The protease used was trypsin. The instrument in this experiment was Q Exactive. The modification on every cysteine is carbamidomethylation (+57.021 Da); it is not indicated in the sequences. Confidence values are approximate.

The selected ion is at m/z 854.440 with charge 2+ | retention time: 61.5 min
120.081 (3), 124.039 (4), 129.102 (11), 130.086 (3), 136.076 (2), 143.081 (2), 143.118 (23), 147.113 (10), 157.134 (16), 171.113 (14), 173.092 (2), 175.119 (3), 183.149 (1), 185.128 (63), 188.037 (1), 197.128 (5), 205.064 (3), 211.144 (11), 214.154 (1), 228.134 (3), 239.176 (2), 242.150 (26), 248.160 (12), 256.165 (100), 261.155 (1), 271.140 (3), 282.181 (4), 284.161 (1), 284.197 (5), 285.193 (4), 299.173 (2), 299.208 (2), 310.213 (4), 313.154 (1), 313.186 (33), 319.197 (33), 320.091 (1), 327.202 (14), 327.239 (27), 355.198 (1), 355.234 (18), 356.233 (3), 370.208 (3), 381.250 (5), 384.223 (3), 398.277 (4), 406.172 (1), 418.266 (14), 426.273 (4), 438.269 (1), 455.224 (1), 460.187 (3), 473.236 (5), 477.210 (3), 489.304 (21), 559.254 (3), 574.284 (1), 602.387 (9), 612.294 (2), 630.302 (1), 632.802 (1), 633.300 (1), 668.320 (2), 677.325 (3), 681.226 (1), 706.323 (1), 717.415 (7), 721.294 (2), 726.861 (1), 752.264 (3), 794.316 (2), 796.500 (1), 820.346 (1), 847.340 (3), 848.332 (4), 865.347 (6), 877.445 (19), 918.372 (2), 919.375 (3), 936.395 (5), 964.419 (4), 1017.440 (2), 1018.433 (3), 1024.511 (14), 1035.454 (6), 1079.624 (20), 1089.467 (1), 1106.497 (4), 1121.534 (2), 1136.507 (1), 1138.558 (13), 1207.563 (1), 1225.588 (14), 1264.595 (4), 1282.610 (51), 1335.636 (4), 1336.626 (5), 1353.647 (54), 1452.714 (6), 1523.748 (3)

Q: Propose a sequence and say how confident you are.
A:
1. IAAVAGSNFCDIAVATK [99%]

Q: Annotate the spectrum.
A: 256.165 [b3+], 185.128 [b2+], 1353.647 [y13+], 1282.610 [y12+], 319.197 [y3+], 313.186 [int AAVA], 327.239 [a4+], 242.150 [int AAV], 143.118 [int AV-CO], 489.304 [y5+], 877.445 [y8+], 355.234 [b4+], 157.134 [a2+], 171.113 [int AV], 1024.511 [y9+], 1225.588 [y11+], 418.266 [y4+], 1138.558 [y10+], 248.160 [y2+], 129.102 [y1-H2O+], 147.113 [y1+], 602.387 [y6+], 717.415 [y7+], 1452.714 [y14+], 284.197 [int IAV], 1336.626 [y13-NH3+], 398.277 [a5+], 1264.595 [y12-H2O+], 1335.636 [y13-H2O+], 1106.497 [b11+], 426.273 [b5+], 1523.748 [y15+], 120.081 [imm(F)], 130.086 [y1-NH3+], 677.325 [y13++], 228.134 [int VAG], 460.187 [int CDIA], 143.081 [int AA], 668.320 [y13-H2O++], 1121.534 [y10-NH3+], 299.173 [int AVAG], 173.092 [int AT], 633.300 [y12-NH3++], 632.802 [y12-H2O++], 726.861 [y14++], 406.172 [int GSNF], 1089.467 [b11-NH3+]

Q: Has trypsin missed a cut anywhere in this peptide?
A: No site was missed.

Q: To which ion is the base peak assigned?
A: Peak at m/z 256.165, assigned b3+: the first 3 residues (IAA), charge 1+.